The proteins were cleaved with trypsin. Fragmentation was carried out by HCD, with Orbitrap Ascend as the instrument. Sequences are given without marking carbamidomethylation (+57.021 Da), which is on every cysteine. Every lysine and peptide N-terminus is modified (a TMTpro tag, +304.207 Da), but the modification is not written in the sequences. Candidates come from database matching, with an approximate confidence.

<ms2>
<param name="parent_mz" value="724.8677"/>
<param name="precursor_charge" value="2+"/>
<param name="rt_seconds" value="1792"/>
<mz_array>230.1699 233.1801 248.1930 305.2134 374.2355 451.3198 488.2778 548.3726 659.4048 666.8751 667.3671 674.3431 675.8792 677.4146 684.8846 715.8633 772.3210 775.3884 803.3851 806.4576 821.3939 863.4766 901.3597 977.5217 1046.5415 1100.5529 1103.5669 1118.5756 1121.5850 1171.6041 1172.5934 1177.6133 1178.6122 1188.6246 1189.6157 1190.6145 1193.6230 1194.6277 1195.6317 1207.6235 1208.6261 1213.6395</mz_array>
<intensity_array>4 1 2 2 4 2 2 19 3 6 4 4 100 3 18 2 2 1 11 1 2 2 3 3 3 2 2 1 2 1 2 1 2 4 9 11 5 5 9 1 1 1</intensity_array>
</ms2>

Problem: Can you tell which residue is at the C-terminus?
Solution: Lysine, i.e. K.

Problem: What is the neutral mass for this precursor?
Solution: Applying (m/z − 1.00728) × 2 yields 1447.721 Da.

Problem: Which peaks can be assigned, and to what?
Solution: 451.3198 is y1 +K; 548.3726 is y2 +P; 677.4146 is y3 +E; 806.4576 is y4 +E; 863.4766 is y5 +G; 977.5217 is y6 +N; 772.3210 is b4; 901.3597 is b5 +E; 659.4048 is y3-H2O; 488.2778 is b2-H3PO4; 674.3431 is b4-H3PO4; 803.3851 is b5-H3PO4; 675.8792 is precursor-H3PO4 2+; 715.8633 is precursor-H2O 2+; 305.2134 is intact tag

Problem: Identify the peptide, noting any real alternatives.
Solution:
1. S[+79.9663]NGEEPK	very high

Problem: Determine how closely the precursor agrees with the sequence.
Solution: m/z (calc) = 724.8675; error = +0.2 ppm.

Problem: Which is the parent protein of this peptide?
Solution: Excitatory amino acid transporter 1 (SLC1A3, P43003), residues 4 to 10.

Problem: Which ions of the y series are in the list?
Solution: y1, y2, y3, y4, y5 and y6.

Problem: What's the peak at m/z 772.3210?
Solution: What appears at m/z 772.3210 is b4, namely the first 4 residues (SNGE), charge 1+.